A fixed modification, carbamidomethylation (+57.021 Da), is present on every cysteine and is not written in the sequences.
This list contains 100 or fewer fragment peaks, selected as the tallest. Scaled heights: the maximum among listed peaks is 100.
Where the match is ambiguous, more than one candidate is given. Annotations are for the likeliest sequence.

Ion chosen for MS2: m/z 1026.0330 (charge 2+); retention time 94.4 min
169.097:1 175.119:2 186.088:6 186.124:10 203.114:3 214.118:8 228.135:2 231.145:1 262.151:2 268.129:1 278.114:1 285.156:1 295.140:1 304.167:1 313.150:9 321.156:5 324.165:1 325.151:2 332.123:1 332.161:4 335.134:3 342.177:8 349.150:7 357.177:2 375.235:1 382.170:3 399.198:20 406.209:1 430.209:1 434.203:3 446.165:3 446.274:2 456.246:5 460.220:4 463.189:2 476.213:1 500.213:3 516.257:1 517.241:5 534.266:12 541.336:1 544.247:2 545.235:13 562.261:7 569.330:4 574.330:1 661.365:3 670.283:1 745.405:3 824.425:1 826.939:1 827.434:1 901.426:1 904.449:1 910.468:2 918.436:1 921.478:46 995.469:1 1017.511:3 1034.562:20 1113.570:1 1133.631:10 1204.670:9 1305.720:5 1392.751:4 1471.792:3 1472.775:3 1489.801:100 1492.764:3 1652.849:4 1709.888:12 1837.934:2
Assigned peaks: y1 (175.119) | y2 (262.151) | y3 (375.235) | y4 (446.274) | y5 (574.330) | y6 (661.365) | y7 (824.425) | y8 (921.478) | y9 (1034.562) | y10 (1133.631) | y11 (1204.670) | y12 (1305.720) | y13 (1392.751) | y14 (1489.801) | y14++ (745.405) | y15 (1652.849) | y15++ (826.939) | y16 (1709.888) | y17 (1837.934) | b2 (214.118) | b3 (342.177) | b4 (399.198) | b5 (562.261) | b9 (918.436) | y8-NH3 (904.449) | y14-H2O (1471.792) | y14-NH3 (1472.775) | y17-H2O++ (910.468) | b3-H2O (324.165) | b3-NH3 (325.151) | b4-NH3 (382.170) | b5-H2O (544.247) | b5-NH3 (545.235) | a2 (186.124) | a5 (534.266) | internal-QG (186.088) | internal-VQ (228.135) | internal-VQG (285.156) | internal-QGY (349.150) | internal-PSTA (357.177) | internal-PSTAV (456.246) | internal-PYSQ (476.213) | internal-PSTAVL (569.330) | y15++ isotope (827.434)
Candidates:
  NVQGYPSTAVLPYSQALSR | 99%
Elemental formula: C91H143N25O29
Explained intensity: 84%
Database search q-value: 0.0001
Neutral mass: 2050.051 Da
Residues whose order the peaks leave open: N1-V2

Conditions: Enzymatic digestion was performed using trypsin.